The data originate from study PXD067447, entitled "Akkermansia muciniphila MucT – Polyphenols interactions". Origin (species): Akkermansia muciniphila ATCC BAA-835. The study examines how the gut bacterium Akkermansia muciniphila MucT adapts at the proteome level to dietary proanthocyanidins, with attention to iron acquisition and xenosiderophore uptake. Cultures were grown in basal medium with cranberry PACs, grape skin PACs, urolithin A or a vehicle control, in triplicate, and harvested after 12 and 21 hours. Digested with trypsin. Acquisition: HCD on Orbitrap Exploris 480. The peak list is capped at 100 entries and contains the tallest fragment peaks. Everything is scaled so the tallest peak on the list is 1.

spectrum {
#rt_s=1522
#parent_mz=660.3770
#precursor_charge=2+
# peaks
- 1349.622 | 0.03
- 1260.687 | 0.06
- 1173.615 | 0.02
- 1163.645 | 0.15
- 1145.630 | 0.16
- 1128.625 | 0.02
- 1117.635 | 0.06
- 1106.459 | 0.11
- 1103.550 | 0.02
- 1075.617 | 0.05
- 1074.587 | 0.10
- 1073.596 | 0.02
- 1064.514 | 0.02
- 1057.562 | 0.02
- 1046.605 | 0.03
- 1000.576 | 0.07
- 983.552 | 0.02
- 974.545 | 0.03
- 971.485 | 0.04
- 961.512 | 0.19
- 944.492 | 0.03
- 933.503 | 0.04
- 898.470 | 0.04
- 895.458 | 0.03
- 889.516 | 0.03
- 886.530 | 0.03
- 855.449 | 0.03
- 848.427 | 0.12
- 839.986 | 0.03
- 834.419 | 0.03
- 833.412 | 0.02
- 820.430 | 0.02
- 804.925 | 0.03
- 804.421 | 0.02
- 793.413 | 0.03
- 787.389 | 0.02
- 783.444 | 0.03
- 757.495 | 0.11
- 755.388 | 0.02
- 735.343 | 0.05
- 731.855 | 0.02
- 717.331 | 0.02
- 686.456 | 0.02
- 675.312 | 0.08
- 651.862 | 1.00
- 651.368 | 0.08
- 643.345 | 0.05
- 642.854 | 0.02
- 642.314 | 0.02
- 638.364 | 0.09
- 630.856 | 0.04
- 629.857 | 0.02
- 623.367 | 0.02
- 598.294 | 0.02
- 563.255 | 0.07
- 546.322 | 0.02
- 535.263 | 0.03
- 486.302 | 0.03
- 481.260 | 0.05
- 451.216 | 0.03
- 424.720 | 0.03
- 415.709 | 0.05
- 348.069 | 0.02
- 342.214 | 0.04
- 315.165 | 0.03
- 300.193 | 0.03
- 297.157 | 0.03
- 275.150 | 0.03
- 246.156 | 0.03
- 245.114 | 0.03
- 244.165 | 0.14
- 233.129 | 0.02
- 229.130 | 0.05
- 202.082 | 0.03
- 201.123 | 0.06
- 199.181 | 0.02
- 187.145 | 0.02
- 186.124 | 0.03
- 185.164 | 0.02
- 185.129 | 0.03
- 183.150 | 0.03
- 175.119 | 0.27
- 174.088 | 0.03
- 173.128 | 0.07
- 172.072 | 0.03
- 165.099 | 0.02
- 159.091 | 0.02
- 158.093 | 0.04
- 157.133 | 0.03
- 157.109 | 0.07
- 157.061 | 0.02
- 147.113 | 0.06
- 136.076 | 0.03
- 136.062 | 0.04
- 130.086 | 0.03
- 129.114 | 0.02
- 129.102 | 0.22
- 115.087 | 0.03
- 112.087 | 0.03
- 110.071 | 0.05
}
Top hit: RYNEATLLLAR (confidence 99%)
Modifications: none | Elemental formula: C58H98N18O17 | Monoisotopic mass: 1318.7357 Da | Error: +2.8 ppm | Cleavages seen: 10 of 10 | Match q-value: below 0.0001 | Stretches of unproven order: none
What each peak is: 112.087 -> immonium R-NH3; 129.114 -> a1; 136.076 -> immonium Y; 157.109 -> y1-H2O; 157.133 -> int(LA-CO); 158.093 -> y1-NH3; 175.119 -> y1; 185.129 -> int(LA); 229.130 -> y2-NH3; 246.156 -> y2; 342.214 -> y3-NH3; 415.709 -> b7-H2O^2+; 424.720 -> b7^2+; 481.260 -> b8^2+; 535.263 -> a4; 563.255 -> b4; 651.368 -> parent-H2O^2+; 651.862 -> parent-NH3^2+; 686.456 -> y6; 717.331 -> b6-H2O; 735.343 -> b6; 757.495 -> y7; 820.430 -> a7; 848.427 -> b7; 886.530 -> y8; 944.492 -> b8-NH3; 961.512 -> b8; 983.552 -> y9-NH3; 1000.576 -> y9; 1046.605 -> a9; 1057.562 -> b9-NH3; 1074.587 -> b9; 1117.635 -> a10; 1145.630 -> b10; 1163.645 -> y10